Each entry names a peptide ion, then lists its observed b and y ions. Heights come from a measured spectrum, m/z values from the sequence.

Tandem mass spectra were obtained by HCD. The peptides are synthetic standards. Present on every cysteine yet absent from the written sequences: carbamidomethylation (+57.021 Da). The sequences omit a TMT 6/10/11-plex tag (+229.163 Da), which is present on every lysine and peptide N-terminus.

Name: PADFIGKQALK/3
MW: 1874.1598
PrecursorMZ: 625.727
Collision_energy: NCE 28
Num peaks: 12
376.276 182 y1
489.360 91 y2
513.287 545 b3
551.871 182 y6++
560.397 91 y3
594.363 182 b7++
608.413 91 y7++
658.392 182 b8++
681.947 999 y8++
693.911 182 b9++
739.461 182 y9++
750.453 91 b10++

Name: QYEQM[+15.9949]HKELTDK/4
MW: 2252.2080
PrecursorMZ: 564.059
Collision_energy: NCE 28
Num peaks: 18
376.276 200 y1
443.603 200 y7+++
473.920 500 b7+++
491.303 300 y2
516.934 699 b8+++
521.292 100 b2
531.747 200 b6++
535.301 100 y9+++
554.629 999 b9+++
588.311 200 b10+++
592.350 699 y3
596.371 599 y6++
626.654 100 b11+++
650.335 200 b3
664.901 400 y7++
705.434 200 y4
778.393 100 b4
834.477 200 y5

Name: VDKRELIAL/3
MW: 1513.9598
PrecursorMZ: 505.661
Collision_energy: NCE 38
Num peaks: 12
132.102 468 y1
203.139 446 y2
329.239 128 b1
401.265 191 b3++
444.266 978 b2
479.316 64 b4++
536.358 999 y7++
543.837 64 b5++
593.871 64 y8++
600.379 128 b6++
656.921 85 b7++
692.440 42 b8++

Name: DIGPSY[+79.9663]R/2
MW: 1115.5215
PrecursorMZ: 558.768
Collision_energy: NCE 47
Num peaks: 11
175.119 569 y1
345.197 999 b1
418.149 60 y2
458.281 200 b2
505.181 20 y3
515.303 460 b3
602.233 80 y4
612.355 20 b4
659.255 130 y5
699.387 70 b5
772.339 290 y6

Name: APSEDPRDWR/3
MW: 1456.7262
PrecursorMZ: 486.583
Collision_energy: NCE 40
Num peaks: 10
175.119 220 y1
301.207 410 b1
316.667 30 y4++
361.198 999 y2
365.193 909 y5++
398.260 20 b2
476.225 100 y3
485.292 40 b3
614.335 90 b4
729.362 390 b5

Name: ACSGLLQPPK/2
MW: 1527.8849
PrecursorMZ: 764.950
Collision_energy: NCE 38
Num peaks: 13
301.207 220 b1
376.276 759 y1
461.238 140 b2
473.328 400 y2
548.270 90 b3
570.381 999 y3
605.291 280 b4
698.440 40 y4
718.376 450 b5
811.524 20 y5
831.460 310 b6
959.518 340 b7
981.629 10 y7

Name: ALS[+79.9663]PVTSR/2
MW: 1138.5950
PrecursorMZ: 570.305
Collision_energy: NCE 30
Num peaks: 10
175.119 120 y1
262.151 80 y2
301.207 70 b1
363.199 160 y3
414.291 60 b2
559.320 999 y5
581.290 40 b3
726.318 20 y6
777.411 80 b5
839.402 10 y7

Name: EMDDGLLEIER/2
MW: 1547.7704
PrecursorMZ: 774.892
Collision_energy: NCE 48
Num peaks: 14
175.119 999 y1
304.162 120 y2
359.213 519 b1
417.246 220 y3
490.253 100 b2
546.288 40 y4
605.280 270 b3
659.372 30 y5
720.307 450 b4
777.329 699 b5
829.478 290 y7
890.413 270 b6
944.505 40 y8
1003.497 40 b7

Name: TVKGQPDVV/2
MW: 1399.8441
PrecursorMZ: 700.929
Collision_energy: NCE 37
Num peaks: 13
217.155 20 y2
331.218 90 b1
422.786 40 b4++
429.234 40 y4
430.286 30 b2
486.816 320 b5++
535.342 20 b6++
592.856 999 b7++
642.390 160 b8++
844.566 20 b4
971.572 20 y7
972.624 50 b5
1070.641 20 y8

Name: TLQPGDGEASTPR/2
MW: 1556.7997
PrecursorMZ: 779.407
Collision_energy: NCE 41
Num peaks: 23
175.119 170 y1
272.172 270 y2
331.218 719 b1
373.219 60 y3
444.302 639 b2
460.251 50 y4
493.731 10 y10++
531.289 360 y5
572.361 969 b3
660.331 20 y6
717.353 999 y7
726.435 50 b5
832.380 60 y8
841.462 230 b6
889.401 70 y9
898.483 60 b7
986.454 629 y10
1027.526 100 b8
1098.563 50 b9
1114.512 80 y11
1185.595 30 b10
1227.596 130 y12
1286.643 10 b11

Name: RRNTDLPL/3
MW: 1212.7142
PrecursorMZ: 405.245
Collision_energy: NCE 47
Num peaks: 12
132.102 28 y1
193.639 56 b1++
229.155 788 y2
271.690 281 b2++
328.711 155 b3++
379.235 591 b4++
386.271 155 b1
414.732 169 y7++
436.749 999 b5++
542.372 28 b2
558.313 28 y5
757.463 14 b4